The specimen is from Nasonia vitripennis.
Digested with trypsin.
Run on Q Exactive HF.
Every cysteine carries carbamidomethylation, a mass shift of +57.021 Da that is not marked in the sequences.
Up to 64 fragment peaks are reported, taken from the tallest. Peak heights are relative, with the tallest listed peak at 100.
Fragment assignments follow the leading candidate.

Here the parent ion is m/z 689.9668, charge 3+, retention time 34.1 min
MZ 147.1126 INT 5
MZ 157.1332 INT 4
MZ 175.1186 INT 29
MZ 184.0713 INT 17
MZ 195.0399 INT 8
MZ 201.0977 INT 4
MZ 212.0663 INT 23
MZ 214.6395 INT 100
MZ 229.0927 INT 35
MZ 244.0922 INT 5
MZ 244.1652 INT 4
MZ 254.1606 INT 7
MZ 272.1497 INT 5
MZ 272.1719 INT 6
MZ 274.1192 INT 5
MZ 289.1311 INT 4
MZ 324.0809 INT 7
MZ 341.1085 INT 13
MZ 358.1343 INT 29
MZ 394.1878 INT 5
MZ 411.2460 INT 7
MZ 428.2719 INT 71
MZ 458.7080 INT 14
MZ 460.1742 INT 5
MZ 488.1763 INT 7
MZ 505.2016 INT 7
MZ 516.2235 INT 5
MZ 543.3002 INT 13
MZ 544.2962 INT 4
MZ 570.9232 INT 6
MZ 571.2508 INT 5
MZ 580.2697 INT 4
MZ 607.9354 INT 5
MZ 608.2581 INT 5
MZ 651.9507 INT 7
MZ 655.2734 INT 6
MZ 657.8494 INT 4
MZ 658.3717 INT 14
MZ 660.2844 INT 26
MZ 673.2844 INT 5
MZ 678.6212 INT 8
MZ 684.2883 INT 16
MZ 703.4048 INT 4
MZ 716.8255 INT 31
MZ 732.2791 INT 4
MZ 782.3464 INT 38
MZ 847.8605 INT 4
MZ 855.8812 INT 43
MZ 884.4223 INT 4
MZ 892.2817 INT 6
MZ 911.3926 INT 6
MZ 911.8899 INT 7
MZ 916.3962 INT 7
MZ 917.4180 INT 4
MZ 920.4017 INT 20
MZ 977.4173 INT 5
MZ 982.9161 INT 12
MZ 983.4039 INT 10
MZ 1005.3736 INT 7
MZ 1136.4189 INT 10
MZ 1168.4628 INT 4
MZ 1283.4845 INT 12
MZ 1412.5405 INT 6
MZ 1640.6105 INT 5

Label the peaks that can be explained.
175.1186 [y1 +R], 428.2719 [y3 +PR], 214.6395 [y3^2], 543.3002 [y4 +D], 272.1497 [y4^2], 394.1878 [y6^2 +ED], 458.7080 [y7^2 +E], 516.2235 [y8^2 +D], 580.2697 [y9^2 +K], 660.2844 [y10^2 +C], 716.8255 [y11^2 +L], 782.3464 [y12^2 +M], 855.8812 [y13^2 +F], 570.9232 [y13^3], 920.4017 [y14^2 +E], 977.4173 [y15^2 +N], 651.9507 [y15^3], 229.0927 [b2 +NN], 358.1343 [b3 +E], 505.2016 [b4 +F], 1640.6105 [b13], 411.2460 [y3-17], 911.3926 [y14-18^2], 911.8899 [y14-17^2], 212.0663 [b2-17], 341.1085 [b3-17], 488.1763 [b4-17], 201.0977 [a2], 684.2883 [parent-17^3], 244.0922 [internal-NE], 254.1606 [internal-PR], 274.1192 [internal-LC], 289.1311 [internal-CK]

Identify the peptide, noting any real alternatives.
NNEFMLCKDEEDDPRR - 99%